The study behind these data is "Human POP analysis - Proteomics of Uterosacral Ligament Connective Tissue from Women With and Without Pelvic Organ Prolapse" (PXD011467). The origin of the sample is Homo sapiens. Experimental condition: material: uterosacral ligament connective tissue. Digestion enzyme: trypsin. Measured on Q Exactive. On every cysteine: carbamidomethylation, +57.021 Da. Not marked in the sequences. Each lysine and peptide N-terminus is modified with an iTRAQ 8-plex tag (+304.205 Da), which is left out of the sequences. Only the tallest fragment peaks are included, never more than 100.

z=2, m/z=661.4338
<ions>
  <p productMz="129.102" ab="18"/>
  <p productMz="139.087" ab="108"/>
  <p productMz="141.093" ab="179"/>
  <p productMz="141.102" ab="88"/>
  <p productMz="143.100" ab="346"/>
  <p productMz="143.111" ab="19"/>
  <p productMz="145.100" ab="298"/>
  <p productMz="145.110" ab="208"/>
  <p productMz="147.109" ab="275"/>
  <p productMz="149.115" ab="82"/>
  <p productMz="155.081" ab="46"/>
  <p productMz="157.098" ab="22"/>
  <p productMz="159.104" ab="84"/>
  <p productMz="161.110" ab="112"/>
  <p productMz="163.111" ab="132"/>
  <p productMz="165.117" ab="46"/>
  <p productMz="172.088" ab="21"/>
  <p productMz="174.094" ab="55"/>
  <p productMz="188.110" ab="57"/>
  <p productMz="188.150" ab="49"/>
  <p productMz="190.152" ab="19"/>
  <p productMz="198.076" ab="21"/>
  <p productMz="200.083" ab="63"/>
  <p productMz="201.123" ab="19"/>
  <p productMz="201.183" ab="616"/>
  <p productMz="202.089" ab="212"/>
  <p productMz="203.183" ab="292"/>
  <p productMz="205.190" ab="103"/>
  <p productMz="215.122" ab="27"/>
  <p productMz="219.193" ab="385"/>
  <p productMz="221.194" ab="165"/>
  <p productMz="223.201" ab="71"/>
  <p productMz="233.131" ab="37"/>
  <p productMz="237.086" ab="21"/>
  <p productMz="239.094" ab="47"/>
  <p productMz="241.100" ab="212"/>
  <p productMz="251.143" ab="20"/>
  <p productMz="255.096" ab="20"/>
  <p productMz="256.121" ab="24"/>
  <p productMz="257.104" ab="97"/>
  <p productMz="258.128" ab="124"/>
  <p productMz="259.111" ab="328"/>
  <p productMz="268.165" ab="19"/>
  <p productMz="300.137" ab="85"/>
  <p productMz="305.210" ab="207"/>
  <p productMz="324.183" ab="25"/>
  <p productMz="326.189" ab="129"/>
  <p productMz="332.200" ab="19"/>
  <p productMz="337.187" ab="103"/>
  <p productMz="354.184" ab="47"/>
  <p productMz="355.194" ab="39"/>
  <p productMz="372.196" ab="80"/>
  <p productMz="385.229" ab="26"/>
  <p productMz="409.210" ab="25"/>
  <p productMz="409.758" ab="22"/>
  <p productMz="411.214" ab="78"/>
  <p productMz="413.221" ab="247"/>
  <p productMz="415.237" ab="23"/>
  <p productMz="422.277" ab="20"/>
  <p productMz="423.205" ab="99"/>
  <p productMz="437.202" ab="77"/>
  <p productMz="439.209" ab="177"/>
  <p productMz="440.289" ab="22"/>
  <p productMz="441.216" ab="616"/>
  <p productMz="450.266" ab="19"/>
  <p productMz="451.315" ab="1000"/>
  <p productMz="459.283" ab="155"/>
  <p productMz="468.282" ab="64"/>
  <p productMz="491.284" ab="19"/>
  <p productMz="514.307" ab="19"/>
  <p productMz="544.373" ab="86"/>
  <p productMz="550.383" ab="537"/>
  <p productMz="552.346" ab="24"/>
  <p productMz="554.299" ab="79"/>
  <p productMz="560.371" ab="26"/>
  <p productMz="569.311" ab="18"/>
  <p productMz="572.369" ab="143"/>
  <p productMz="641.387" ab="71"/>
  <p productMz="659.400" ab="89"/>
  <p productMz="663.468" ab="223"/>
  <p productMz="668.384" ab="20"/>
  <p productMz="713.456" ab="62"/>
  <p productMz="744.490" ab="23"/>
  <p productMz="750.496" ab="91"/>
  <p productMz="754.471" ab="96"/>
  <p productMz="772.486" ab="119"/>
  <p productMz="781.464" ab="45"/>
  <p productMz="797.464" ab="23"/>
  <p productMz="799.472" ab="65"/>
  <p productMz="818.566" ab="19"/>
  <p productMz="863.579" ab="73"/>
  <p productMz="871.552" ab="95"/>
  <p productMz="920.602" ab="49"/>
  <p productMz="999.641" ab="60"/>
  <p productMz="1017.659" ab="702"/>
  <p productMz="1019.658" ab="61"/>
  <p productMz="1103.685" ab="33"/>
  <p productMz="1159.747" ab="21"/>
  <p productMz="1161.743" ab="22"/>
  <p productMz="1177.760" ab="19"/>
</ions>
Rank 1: PGLSLVK
Confidence in the match: 99%
Elemental formula: C47[13C]14H108N14[15N]2O15
Error: -4.5 ppm
Bonds covered: 6 of 6
Protein's organism: Homo sapiens
Precursor neutral mass: 1320.853 Da
Identified fragments: {"cleaved tag": 305.210, "y1": 451.315, "b2": 459.283, "a3": 544.373, "y2": 550.383, "b3": 572.369, "b4-H2O": 641.387, "b4": 659.400, "y3": 663.468, "a5": 744.490, "y4": 750.496, "b5-H2O": 754.471, "b5": 772.486, "y5": 863.579, "b6": 871.552, "y6": 920.602}